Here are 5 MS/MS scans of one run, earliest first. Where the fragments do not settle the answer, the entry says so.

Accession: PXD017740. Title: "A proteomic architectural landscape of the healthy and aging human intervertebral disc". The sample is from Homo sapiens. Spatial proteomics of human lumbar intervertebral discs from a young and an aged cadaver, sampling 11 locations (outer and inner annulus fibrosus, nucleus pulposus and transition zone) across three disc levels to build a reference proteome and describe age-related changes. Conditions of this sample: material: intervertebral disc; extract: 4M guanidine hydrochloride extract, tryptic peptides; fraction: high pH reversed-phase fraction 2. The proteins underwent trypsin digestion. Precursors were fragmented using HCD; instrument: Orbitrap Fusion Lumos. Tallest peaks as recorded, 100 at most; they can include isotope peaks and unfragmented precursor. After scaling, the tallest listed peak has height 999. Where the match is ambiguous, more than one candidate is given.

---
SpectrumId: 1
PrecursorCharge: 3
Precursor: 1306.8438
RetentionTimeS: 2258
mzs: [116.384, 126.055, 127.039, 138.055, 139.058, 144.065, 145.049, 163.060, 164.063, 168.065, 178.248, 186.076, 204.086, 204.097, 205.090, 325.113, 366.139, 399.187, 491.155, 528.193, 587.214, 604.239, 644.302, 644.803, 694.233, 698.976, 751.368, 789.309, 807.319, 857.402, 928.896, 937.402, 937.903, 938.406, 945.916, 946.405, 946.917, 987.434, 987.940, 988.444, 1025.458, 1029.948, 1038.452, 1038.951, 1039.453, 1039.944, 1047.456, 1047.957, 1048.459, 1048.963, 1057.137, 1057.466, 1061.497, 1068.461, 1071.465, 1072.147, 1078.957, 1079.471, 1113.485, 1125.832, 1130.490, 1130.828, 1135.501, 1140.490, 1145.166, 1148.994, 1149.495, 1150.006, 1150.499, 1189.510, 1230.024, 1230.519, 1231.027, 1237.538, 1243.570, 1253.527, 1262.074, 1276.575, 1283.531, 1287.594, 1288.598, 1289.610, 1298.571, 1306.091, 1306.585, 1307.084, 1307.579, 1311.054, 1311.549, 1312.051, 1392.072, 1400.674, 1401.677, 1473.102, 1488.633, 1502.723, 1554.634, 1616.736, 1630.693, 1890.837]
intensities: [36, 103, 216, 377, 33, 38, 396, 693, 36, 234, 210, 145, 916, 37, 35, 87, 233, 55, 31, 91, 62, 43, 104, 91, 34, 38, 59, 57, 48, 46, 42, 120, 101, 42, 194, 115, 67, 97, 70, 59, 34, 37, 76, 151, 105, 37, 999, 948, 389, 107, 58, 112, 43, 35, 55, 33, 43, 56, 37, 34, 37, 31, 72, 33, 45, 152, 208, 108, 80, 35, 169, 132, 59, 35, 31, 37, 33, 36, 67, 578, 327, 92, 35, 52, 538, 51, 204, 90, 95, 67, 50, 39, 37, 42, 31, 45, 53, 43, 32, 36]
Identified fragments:
1061.497 y8
1287.594 y10 +PE
644.302 y10++
1400.674 y11 +I
751.368 y12++ +T
1616.736 y13 +D
491.155 b4
604.239 b5 +I
587.214 b5-NH3
138.055 HexNAc fragment oxonium
144.065 HexNAc fragment oxonium
168.065 HexNAc-2H2O oxonium
186.076 HexNAc-H2O oxonium
204.086 HexNAc oxonium
366.139 HexHexNAc oxonium
528.193 Hex2HexNAc oxonium
945.916 Y0++
1047.456 Y1++
1148.994 Y2++
1230.024 Y3++
1311.054 Y4++
1392.072 Y5++
1890.837 Y0
139.058 HexNAc fragment oxonium 13C
205.090 HexNAc oxonium 13C
644.803 y10++ 13C
1047.957 Y1++ 13C
1048.459 Y1++ 13C2
1048.963 Y1++ 13C3
1149.495 Y2++ 13C
1150.006 Y2++ 13C2
1150.499 Y2++ 13C3
1230.519 Y3++ 13C
1231.027 Y3++ 13C2
1288.598 y10 13C
1289.610 y10 13C2
1311.549 Y4++ 13C
1312.051 Y4++ 13C2
1401.677 y11 13C
ID: C[Carbamidomethyl]N[Glycan:HexNAc2Hex10]DTIPEDYETHQLR isolated at M+1
Conf.: good
Lower-ranked matches: none in contention
Modified residues: carbamidomethylation on C1 and an N-glycan of composition HexNAc2Hex10 on N2; Monoisotopic mass: 3916.5084 Da; Cleavages seen: 5 of 14; Organism: Homo sapiens; Order not shown by the fragments: C1-N2, P6-E7, D8-R15

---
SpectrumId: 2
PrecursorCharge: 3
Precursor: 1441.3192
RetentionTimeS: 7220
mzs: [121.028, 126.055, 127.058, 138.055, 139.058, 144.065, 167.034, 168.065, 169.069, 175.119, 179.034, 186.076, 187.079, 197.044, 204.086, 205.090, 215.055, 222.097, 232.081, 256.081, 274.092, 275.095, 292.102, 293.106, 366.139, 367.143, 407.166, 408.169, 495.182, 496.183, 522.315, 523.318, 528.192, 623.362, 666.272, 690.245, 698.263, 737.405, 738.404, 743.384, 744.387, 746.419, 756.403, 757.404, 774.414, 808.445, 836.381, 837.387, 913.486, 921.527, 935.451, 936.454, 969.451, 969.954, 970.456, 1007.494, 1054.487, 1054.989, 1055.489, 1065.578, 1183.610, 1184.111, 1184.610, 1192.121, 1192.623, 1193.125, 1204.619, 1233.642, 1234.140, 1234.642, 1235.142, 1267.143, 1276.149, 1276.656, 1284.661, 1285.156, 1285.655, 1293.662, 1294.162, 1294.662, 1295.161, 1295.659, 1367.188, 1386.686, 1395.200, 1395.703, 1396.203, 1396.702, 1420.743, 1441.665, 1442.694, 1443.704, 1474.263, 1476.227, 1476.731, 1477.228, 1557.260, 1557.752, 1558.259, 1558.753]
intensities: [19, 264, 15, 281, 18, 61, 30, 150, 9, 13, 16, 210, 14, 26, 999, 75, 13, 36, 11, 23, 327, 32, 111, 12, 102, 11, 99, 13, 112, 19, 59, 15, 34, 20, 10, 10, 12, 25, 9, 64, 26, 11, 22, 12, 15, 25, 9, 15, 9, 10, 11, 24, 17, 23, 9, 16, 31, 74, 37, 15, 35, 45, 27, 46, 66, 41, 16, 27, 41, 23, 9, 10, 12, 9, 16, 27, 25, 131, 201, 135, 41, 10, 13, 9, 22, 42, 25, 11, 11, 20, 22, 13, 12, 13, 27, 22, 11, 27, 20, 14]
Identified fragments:
175.119 y1 +R
522.315 y4 +PHL
623.362 y5 +T
737.405 y6 +N
808.445 y7 +A
921.527 y8 +L
1065.578 y10 +GS
1204.619 b12
138.055 HexNAc fragment oxonium
144.065 HexNAc fragment oxonium
168.065 HexNAc-2H2O oxonium
186.076 HexNAc-H2O oxonium
204.086 HexNAc oxonium
274.092 NeuAc-H2O oxonium
292.102 NeuAc oxonium
366.139 HexHexNAc oxonium
528.192 Hex2HexNAc oxonium
1192.121 Y0++
1293.662 Y1++
1395.200 Y2++
1476.227 Y3++
1557.260 Y4++
139.058 HexNAc fragment oxonium 13C
169.069 HexNAc-2H2O oxonium 13C
187.079 HexNAc-H2O oxonium 13C
205.090 HexNAc oxonium 13C
275.095 NeuAc-H2O oxonium 13C
293.106 NeuAc oxonium 13C
367.143 HexHexNAc oxonium 13C
523.318 y4 13C
738.404 y6 13C
1192.623 Y0++ 13C
1193.125 Y0++ 13C2
1294.162 Y1++ 13C
1294.662 Y1++ 13C2
1295.161 Y1++ 13C3
1395.703 Y2++ 13C
1396.203 Y2++ 13C2
1396.702 Y2++ 13C3
1476.731 Y3++ 13C
1477.228 Y3++ 13C2
1557.752 Y4++ 13C
1558.259 Y4++ 13C2
1558.753 Y4++ 13C3
ID: LGLSFNSISAVDNGSLANTPHLR carrying about 1939 Da of N-glycan of unsettled composition
Conf.: good
Lower-ranked matches: none in contention

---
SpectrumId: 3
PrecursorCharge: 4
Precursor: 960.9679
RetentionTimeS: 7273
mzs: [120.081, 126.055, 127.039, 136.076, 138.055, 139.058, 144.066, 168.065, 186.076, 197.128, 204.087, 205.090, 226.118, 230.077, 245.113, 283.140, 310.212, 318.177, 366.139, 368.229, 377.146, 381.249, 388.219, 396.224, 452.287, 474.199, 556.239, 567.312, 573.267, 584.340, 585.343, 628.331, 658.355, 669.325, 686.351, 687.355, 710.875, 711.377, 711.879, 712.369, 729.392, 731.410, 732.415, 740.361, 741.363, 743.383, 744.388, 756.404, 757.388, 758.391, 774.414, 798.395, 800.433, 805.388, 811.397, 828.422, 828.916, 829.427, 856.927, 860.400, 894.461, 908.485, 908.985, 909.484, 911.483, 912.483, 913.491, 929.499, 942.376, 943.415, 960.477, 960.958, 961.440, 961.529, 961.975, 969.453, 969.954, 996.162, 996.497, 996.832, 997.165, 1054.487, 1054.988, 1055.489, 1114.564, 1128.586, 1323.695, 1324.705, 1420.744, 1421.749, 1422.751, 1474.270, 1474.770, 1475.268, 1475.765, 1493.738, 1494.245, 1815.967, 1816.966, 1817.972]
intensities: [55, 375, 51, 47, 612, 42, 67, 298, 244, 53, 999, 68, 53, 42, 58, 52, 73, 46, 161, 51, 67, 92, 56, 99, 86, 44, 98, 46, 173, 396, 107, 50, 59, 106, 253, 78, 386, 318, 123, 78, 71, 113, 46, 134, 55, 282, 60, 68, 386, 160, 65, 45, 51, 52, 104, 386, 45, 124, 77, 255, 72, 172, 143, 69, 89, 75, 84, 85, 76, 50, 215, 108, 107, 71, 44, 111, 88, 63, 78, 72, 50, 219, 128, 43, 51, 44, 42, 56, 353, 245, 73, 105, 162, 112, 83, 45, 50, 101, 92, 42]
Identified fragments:
318.177 y3 +GNK
1323.695 y12
1420.744 y13 +P
710.875 y13++
1815.967 y17
908.485 y17++
628.331 b6
929.499 b9 +TSI
1324.705 b13
798.395 b8-H2O
911.483 b9-H2O
138.055 HexNAc fragment oxonium
144.066 HexNAc fragment oxonium
168.065 HexNAc-2H2O oxonium
186.076 HexNAc-H2O oxonium
204.087 HexNAc oxonium
366.139 HexHexNAc oxonium
1474.270 Y1++
226.118 internal PQ
283.140 internal PQG
396.224 internal IPQG
139.058 HexNAc fragment oxonium 13C
205.090 HexNAc oxonium 13C
711.377 y13++ 13C
711.879 y13++ 13C2
908.985 y17++ 13C
909.484 y17++ 13C2
912.483 b9-H2O 13C
913.491 b9-H2O 13C2
1421.749 y13 13C
1422.751 y13 13C2
1474.770 Y1++ 13C
1475.268 Y1++ 13C2
1475.765 Y1++ 13C3
1816.966 y17 13C
1817.972 y17 13C2
ID: IADTN[Glycan:HexNAc3Hex3]ITSIPQGLPPSLTELHLDGNK isolated at M+1
Conf.: good
Lower-ranked matches: none in contention
Modified residues: an N-glycan of composition HexNAc3Hex3 on N5; Monoisotopic mass: 3838.8358 Da; Cleavages seen: 5 of 25; Organism: Homo sapiens; Order not shown by the fragments: I1-I6, T7-I9, P10-L13, P15-D23, G24-K26

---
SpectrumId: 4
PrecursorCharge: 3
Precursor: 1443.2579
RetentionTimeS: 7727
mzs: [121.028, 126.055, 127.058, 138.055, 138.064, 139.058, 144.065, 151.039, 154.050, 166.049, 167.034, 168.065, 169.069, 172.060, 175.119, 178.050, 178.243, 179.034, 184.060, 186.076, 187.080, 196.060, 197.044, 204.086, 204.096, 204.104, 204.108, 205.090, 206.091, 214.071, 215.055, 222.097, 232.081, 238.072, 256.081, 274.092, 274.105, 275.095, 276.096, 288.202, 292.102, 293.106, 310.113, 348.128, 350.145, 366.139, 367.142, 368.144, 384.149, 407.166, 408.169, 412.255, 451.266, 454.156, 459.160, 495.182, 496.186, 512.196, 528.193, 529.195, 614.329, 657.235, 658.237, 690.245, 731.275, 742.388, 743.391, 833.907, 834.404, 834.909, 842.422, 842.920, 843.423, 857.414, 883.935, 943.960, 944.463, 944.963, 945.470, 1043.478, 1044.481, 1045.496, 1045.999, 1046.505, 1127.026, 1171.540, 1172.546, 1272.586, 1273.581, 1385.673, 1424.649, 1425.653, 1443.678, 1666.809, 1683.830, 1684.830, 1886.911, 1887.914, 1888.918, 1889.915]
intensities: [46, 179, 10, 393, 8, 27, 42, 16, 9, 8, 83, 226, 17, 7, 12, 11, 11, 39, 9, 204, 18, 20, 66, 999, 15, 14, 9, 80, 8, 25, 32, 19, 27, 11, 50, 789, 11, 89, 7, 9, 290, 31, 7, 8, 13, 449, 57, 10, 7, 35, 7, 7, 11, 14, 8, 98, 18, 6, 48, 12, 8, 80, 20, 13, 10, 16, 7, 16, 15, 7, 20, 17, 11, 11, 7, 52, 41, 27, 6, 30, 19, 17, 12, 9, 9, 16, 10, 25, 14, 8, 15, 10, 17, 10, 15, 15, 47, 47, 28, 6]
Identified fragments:
175.119 y1 +R
451.266 y3 +YL
742.388 y5 +QY
857.414 y6 +D
1043.478 y8 +GE
1171.540 y9 +Q
1272.586 y10 +T
138.055 HexNAc fragment oxonium
144.065 HexNAc fragment oxonium
168.065 HexNAc-2H2O oxonium
186.076 HexNAc-H2O oxonium
204.086 HexNAc oxonium
274.092 NeuAc-H2O oxonium
292.102 NeuAc oxonium
366.139 HexHexNAc oxonium
528.193 Hex2HexNAc oxonium
657.235 HexHexNAcNeuAc oxonium
842.422 Y0++
943.960 Y1++
1683.830 Y0
1886.911 Y1
139.058 HexNAc fragment oxonium 13C
169.069 HexNAc-2H2O oxonium 13C
187.080 HexNAc-H2O oxonium 13C
275.095 NeuAc-H2O oxonium 13C
276.096 NeuAc-H2O oxonium 13C2
293.106 NeuAc oxonium 13C
367.142 HexHexNAc oxonium 13C
368.144 HexHexNAc oxonium 13C2
529.195 Hex2HexNAc oxonium 13C
658.237 HexHexNAcNeuAc oxonium 13C
743.391 y5 13C
842.920 Y0++ 13C
843.423 Y0++ 13C2
944.463 Y1++ 13C
944.963 Y1++ 13C2
945.470 Y1++ 13C3
1044.481 y8 13C
1172.546 y9 13C
1273.581 y10 13C
1684.830 Y0 13C
1887.914 Y1 13C
1888.918 Y1 13C2
1889.915 Y1 13C3
ID: LAN[Glycan:HexNAc6Hex7NeuAc1]LTQGEDQYYLR
Conf.: good
Lower-ranked matches: none in contention
Modified residues: an N-glycan of composition HexNAc6Hex7NeuAc1 on N3; Monoisotopic mass: 4326.7678 Da; Cleavages seen: 7 of 13; Organism: Homo sapiens; Order not shown by the fragments: L1-L4, G7-E8, Q10-Y11, Y12-L13

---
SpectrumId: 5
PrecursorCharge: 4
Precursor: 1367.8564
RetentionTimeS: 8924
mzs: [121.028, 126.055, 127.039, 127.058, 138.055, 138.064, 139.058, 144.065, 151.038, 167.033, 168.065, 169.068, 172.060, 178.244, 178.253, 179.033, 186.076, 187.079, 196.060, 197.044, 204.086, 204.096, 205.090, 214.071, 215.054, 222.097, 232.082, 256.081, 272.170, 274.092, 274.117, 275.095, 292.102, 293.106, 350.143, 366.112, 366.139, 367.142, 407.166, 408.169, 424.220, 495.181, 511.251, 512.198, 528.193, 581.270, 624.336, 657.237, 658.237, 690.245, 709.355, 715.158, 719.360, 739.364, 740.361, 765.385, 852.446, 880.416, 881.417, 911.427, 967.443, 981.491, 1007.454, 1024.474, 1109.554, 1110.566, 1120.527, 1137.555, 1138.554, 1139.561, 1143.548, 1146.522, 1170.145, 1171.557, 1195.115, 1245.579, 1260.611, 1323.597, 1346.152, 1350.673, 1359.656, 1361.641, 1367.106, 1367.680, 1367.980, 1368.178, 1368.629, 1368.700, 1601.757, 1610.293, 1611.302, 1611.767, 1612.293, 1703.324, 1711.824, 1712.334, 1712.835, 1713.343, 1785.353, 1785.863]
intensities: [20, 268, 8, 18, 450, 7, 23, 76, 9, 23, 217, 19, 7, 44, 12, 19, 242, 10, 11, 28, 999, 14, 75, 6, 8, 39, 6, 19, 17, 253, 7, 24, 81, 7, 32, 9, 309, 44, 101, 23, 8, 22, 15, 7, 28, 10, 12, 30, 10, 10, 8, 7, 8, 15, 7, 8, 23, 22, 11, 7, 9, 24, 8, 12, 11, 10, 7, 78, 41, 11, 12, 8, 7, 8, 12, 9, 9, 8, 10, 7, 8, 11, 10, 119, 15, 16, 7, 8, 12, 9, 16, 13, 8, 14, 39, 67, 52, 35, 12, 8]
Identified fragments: nothing assigned
ID: not identified